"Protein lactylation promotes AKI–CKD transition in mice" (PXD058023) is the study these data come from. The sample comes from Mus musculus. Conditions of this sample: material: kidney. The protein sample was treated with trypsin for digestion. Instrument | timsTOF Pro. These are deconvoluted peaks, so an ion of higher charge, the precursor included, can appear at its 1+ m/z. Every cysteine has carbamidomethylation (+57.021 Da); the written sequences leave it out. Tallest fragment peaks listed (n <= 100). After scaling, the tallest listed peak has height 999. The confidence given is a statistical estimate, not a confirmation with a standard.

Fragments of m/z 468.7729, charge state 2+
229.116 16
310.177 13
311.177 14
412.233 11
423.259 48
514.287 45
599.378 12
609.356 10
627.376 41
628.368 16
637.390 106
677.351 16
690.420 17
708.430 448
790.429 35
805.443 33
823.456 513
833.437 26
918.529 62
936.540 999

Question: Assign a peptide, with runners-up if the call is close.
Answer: LDAK[+86.0368]LYK
Match probability: 90%
Not ruled out: none

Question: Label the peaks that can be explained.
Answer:
  936.540 p
  823.456 y6
  708.430 y5
  637.390 y4
  423.259 y3
  514.287 b4
  627.376 b5
  790.429 b6
  805.443 y6-H2O
  229.116 b2
  310.177 y2
  599.378 a5
  412.233 y6++
  609.356 b5-H2O

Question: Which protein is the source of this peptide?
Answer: Serine hydrolase RBBP9 (Rbbp9, O88851), residues 153 to 159.

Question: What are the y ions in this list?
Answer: y2, y3, y4, y5 and y6.

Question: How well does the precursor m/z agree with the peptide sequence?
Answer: The calculated m/z equals 468.7737; accordingly, the error equals -1.6 ppm.